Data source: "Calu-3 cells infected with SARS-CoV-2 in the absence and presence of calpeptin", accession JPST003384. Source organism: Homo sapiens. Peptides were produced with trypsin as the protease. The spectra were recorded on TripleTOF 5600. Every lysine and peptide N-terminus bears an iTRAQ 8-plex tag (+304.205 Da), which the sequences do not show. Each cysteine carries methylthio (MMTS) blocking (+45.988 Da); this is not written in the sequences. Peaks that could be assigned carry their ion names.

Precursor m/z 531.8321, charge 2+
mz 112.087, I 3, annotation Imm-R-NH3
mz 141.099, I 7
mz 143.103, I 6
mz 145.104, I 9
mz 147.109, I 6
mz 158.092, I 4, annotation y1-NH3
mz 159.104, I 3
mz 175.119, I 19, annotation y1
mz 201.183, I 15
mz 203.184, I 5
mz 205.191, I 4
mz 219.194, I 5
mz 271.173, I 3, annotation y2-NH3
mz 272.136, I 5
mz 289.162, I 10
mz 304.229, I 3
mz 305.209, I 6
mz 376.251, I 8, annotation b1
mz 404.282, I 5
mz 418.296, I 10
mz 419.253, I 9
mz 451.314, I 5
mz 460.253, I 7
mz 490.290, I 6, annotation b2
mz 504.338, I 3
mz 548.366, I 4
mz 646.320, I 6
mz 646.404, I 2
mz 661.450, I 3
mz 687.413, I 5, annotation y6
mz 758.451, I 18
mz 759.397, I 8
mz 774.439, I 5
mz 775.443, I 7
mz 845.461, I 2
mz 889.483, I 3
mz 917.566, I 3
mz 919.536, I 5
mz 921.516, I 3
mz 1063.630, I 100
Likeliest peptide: ANITAIR
P(correct): 0.85
Mods: only the fixed ones; Mass error: -0.3 ppm; Explained intensity: 14%; Bonds covered: 3 of 6; Precursor neutral mass: 1061.650 Da